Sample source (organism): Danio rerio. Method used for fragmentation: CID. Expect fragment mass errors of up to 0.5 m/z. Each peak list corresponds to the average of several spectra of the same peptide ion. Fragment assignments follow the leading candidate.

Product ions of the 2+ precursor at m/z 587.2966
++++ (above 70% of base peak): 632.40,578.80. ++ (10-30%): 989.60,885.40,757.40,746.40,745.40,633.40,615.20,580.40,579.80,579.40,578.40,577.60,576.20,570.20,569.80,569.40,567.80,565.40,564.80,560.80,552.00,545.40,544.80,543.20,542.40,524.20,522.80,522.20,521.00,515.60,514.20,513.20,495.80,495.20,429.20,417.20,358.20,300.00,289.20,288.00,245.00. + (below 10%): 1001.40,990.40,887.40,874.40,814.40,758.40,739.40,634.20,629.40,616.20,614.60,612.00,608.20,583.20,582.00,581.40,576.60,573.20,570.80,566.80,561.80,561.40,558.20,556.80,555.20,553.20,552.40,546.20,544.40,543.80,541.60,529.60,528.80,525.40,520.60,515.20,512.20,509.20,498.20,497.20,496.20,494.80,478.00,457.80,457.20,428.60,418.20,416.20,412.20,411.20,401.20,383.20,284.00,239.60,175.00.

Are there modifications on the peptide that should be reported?
No, none to report.

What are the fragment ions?
289.20 y2, 417.20 y3, 545.40 y4, 632.40 y5, 745.40 y6, 874.40 y7, 989.60 y8, 552.00 y9(2+), 300.00 b3, 429.20 b4, 542.40 b5, 629.40 b6, 757.40 b7, 885.40 b8, 411.20 b4-H2O, 739.40 b7-H2O, 401.20 a4, 578.40 precursor-H2O(2+), 418.20 y3 13C, 633.40 y5 13C, 746.40 y6 13C, 758.40 b7 13C, 990.40 y8 13C

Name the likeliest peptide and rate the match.
ALDEISQQNR
Confidence: secure
Competing matches: none in contention